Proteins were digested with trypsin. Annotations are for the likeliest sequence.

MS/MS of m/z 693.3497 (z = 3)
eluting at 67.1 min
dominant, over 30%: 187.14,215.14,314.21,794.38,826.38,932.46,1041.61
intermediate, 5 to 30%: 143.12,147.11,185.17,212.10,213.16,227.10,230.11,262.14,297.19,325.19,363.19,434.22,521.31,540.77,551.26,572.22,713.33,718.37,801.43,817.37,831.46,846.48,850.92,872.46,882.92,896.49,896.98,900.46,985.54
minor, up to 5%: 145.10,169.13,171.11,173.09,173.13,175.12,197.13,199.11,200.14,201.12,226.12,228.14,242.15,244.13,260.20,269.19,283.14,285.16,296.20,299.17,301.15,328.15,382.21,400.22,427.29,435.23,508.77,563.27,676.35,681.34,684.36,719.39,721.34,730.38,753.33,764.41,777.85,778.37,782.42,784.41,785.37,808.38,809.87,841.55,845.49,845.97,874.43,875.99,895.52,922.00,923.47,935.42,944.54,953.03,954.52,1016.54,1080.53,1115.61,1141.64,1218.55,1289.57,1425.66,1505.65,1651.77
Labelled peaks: 147.11 is y1, 262.14 is y2, 363.19 is y3, 434.22 is y4, 563.27 is y5, 676.35 is y6, 1080.53 is y9, 540.77 is y9++, 1425.66 is y12, 713.33 is y12++, 777.85 is y13++, 1651.77 is y14, 826.38 is y14++, 882.92 is y15++, 932.46 is y16++, 215.14 is b2, 314.21 is b3, 427.29 is b4, 244.13 is y2-H2O, 173.09 is y3-H2O++, 1016.54 is y9-CH4SO, 508.77 is y9-CH4SO++, 681.34 is y12-CH4SO++, 794.38 is y14-CH4SO++, 817.37 is y14-H2O++, 850.92 is y15-CH4SO++, 900.46 is y16-CH4SO++, 197.13 is b2-H2O, 296.20 is b3-H2O, 187.14 is a2, 185.17 is int IV-CO, 199.11 is int PE-CO, 213.16 is int IV, 227.10 is int PE, 328.15 is int PET, 572.22 is int PETED
Possible sequences:
- TIVLPETEDM(ox)RTIEATDK [low, 50%]
- TIVLPETEDM(ox)RTLEATDK [low, 50%]
These differ only by I and L, which have the same mass.
Observed mass: 2077.027 Da
Likely co-fragmented peptide: TAAGVLAANDINVR/2 at m/z 692.88, with 175.12 is y1, 301.15 is b4, 400.22 is b5, 872.46 is y8, 985.54 is y9, 1141.64 is y11